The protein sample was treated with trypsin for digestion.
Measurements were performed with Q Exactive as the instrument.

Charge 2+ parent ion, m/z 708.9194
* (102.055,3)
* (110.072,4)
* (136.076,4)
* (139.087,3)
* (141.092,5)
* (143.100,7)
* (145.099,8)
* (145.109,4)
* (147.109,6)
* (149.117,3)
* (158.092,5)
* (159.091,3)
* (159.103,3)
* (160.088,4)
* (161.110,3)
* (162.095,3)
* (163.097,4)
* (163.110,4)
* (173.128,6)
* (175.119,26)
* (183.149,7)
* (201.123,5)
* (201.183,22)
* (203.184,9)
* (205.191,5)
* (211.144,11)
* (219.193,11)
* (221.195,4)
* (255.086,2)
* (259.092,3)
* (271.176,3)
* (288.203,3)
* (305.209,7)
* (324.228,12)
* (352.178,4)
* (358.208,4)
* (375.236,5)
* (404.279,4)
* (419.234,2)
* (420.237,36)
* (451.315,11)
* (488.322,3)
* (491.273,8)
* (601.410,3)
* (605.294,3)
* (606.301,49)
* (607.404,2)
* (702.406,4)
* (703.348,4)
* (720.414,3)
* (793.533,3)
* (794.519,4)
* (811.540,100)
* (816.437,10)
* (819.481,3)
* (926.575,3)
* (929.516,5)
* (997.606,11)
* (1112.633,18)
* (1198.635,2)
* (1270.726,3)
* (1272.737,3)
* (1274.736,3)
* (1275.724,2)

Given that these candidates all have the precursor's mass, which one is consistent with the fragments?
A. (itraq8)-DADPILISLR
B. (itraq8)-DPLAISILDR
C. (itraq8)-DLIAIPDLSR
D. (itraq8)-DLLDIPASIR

A = (itraq8)-DADPILISLR. The b and y ion matches total 14 for A, 3 for B, 4 for C and 5 for D.

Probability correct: 99%
Peak labels: 158.092 (y1-NH3) | 173.128 (internal-IS-CO) | 175.119 (y1) | 183.149 (internal-PI-CO) | 201.123 (internal-IS) | 211.144 (internal-PI) | 271.176 (y2-NH3) | 288.203 (y2) | 324.228 (internal-PIL) | 358.208 (y3-NH3) | 375.236 (y3) | 420.237 (b1) | 488.322 (y4) | 491.273 (b2) | 601.410 (y5) | 606.301 (b3) | 703.348 (b4) | 793.533 (y7-H2O) | 794.519 (y7-NH3) | 811.540 (y7) | 816.437 (b5) | 926.575 (y8) | 929.516 (b6) | 997.606 (y9)